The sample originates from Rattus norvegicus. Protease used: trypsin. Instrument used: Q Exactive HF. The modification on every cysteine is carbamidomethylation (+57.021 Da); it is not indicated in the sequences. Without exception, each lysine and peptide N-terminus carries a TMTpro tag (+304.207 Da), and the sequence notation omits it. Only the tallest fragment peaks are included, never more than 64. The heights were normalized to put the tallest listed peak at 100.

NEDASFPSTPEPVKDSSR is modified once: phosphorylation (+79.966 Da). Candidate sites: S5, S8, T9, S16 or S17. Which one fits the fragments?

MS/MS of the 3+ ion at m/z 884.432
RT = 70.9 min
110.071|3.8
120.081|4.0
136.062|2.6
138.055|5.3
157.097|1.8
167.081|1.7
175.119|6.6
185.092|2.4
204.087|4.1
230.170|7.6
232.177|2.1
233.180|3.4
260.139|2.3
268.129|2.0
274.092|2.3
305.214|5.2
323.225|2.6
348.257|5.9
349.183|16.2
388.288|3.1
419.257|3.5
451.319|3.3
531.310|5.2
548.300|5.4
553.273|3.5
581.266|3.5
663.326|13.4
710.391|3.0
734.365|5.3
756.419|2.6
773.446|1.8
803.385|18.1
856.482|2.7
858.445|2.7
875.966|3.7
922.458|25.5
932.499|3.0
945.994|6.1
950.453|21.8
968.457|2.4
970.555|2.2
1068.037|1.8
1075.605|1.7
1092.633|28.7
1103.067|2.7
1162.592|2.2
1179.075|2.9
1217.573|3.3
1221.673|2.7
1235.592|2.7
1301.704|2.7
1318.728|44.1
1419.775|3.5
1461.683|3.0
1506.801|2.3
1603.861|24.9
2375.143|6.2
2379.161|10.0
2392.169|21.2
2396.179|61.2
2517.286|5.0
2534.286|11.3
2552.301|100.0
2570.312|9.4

Evidence: y13^2 at 875.966, y11 at 1506.801 and y12 at 1603.861. Fits S5. Does not fit S8. The assignment to S5 agrees with y13^2 at 875.966, y10 at 1419.775 and y12 at 1603.861, while the assignment to T9 does not. When tested against y7 at 1092.633, y9 at 1318.728 and y12 at 1603.861, the placement at S5 holds and the placement at S16 does not. Modification site S5, peptide NEDAS(+79.97)FPSTPEPVKDSSR.

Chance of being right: 99%
Assigned peaks:
  175.119 y1 +R
  349.183 y3 +SS
  1092.633 y7
  1221.673 y8 +E
  1318.728 y9 +P
  1419.775 y10 +T
  710.391 y10^2
  1506.801 y11 +S
  1603.861 y12 +P
  875.966 y13^2 +F
  419.257 b1 +N
  548.300 b2 +E
  663.326 b3 +D
  734.365 b4 +A
  1075.605 y7-NH3
  1301.704 y9-NH3
  945.994 y15-H3PO4^2
  1068.037 y17-H3PO4^2
  803.385 b5-H3PO4
  950.453 b6-H3PO4
  1235.592 b9-H3PO4
  1461.683 b11-H3PO4
  1103.067 b15-H3PO4^2
  157.097 internal PS-CO
  167.081 internal PS-H2O
  185.092 internal PS
  970.555 internal PEPVKD
  120.081 imm. F
  305.214 intact tag